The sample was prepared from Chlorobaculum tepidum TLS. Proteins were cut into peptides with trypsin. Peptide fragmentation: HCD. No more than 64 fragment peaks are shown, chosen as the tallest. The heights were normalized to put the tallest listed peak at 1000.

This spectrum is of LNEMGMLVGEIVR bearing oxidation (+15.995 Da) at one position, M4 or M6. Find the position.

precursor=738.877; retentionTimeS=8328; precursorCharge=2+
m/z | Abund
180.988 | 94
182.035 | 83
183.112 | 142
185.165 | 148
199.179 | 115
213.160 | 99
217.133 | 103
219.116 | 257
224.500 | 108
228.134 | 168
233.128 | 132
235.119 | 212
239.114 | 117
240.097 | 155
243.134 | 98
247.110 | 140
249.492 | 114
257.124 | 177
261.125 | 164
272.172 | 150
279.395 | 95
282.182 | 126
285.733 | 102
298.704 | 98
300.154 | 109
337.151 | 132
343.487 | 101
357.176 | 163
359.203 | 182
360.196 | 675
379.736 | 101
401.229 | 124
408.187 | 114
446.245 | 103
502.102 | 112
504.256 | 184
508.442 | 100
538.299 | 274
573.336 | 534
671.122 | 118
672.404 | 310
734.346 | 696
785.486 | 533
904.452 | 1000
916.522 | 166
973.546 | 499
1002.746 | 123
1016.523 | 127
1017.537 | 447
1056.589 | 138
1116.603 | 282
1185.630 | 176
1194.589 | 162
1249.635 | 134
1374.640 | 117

The site turns out to be M4: LNEM(ox)GMLVGEIVR. The ion evidence from y8 at 916.522 and y9 at 973.546 matches a modified M4 and not a modification on M6.

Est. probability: 90%
Explained peaks: [(228.134, "b2"), (300.154, "internal-GEI"), (357.176, "b3"), (573.336, "y5"), (672.404, "y6"), (785.486, "y7"), (916.522, "y8"), (973.546, "y9"), (1056.589, "y10-CH4SO"), (1185.630, "y11-CH4SO"), (1249.635, "y11")]